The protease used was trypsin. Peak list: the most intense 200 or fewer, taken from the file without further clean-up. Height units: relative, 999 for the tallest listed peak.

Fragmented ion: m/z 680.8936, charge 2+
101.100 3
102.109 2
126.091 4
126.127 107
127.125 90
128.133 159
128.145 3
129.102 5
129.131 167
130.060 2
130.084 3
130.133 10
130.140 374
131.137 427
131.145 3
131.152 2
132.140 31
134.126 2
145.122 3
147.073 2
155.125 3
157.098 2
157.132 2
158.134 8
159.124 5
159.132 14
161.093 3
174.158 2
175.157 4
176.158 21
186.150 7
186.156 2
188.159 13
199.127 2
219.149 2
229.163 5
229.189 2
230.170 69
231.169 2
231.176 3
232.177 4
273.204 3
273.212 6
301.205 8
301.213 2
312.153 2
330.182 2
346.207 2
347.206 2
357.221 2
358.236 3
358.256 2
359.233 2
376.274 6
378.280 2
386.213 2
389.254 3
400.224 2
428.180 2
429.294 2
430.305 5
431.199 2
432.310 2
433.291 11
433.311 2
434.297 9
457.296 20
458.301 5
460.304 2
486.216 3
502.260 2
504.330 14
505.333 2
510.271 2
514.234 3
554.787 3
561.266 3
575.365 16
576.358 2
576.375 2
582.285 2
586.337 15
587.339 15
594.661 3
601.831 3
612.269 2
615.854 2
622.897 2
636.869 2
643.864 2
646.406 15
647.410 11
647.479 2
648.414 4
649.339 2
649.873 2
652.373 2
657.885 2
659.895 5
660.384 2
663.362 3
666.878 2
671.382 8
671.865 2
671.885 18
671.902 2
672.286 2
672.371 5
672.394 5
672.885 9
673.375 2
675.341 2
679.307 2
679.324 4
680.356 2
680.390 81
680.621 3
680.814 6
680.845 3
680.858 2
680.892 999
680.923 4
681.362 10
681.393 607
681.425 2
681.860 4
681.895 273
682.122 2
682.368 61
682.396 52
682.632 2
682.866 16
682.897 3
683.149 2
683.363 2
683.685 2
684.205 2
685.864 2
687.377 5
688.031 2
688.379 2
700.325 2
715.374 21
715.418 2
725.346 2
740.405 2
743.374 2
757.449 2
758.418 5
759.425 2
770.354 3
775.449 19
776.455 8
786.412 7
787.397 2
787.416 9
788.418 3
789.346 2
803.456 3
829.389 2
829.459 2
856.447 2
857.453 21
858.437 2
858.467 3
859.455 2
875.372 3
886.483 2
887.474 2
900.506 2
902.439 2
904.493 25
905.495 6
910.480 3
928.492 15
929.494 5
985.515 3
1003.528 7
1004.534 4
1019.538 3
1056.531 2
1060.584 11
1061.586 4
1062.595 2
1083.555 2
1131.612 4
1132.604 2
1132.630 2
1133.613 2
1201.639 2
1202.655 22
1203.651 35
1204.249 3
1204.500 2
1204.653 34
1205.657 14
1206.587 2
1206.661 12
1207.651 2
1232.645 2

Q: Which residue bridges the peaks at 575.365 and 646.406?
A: The residue mass of alanine (A) is 71.037, which matches the gap of 71.041.

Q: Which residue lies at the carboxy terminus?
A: K, lysine.

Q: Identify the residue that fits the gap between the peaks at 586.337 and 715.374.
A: A difference of 129.037 is observed; it matches glutamate (E), residue mass 129.043.

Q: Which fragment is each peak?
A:
126.127 reporter ion
127.125 reporter ion
128.133 reporter ion
129.102 internal GV-CO
129.131 reporter ion
130.133 reporter ion
130.140 reporter ion
131.137 reporter ion
131.145 reporter ion
132.140 reporter ion 13C
157.098 internal GV
230.170 tag ion
231.176 tag ion 13C
273.212 a1
301.205 b1
358.236 b2
376.274 y1
429.294 a3
433.291 y2
457.296 b3
458.301 b3 13C
504.330 y3
505.333 y3 13C
575.365 y4
586.337 b4
646.406 y5
647.410 y5 13C
648.414 y5 13C2
671.885 precursor-H2O++
672.371 precursor-NH3++
680.892 precursor++
681.393 precursor++ 13C
681.895 precursor++ 13C2
682.396 precursor++ 13C3
715.374 b5
757.449 y6-H2O
758.418 y6-NH3
759.425 y6-NH3 13C
775.449 y6
776.455 y6 13C
786.412 b6
829.459 a7
857.453 b7
886.483 y7-H2O
887.474 y7-NH3
904.493 y7
905.495 y7 13C
910.480 b8-H2O
928.492 b8
929.494 b8 13C
985.515 b9
1060.584 y9
1061.586 y9 13C
1062.595 y9 13C2

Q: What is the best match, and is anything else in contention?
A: {"[TMT6plex]-AGVEEAAAGK[TMT6plex]": "99%"}

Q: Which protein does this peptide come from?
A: Uncharacterized protein (HaLaN_12290, A0A699Z9P9, Haematococcus lacustris), residues 271 to 280.

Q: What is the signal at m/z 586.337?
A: Peak at m/z 586.337, assigned b4: the first 4 residues (AGVE), charge 1+.

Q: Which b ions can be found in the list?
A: b1, b2, b3, b4, b5, b6, b7, b8 and b9.

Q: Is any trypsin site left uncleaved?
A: No.